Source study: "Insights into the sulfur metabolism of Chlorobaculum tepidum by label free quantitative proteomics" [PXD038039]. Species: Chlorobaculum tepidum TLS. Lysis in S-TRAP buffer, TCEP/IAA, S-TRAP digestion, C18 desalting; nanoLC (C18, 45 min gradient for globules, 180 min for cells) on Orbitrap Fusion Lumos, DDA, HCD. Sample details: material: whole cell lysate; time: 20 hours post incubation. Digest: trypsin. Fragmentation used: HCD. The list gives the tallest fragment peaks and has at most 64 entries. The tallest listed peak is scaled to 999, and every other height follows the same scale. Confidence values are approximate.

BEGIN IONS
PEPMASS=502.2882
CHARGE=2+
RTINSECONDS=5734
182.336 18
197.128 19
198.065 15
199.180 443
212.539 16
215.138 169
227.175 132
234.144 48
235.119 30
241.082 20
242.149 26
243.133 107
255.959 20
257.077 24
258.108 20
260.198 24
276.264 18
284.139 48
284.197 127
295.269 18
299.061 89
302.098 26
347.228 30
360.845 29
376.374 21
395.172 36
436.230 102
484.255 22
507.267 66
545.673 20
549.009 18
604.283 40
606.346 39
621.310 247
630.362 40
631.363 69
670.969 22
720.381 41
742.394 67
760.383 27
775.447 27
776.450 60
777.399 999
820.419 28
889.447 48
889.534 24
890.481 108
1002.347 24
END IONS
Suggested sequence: IIGVNAGFGR
Estimated probability: 99%
Modifications: none
Formula: C45H74N14O12
Theoretical neutral mass: 1002.5611 Da
Taxon: Chlorobaculum tepidum
Precursor neutral mass: 1002.562 Da
Fragment assignments: y4 (436.23); y5 (507.27); y6 (621.31); y7 (720.38); y8 (777.40); y9 (890.48); b2 (227.18); b3 (284.20); y6-NH3 (604.28); a2 (199.18)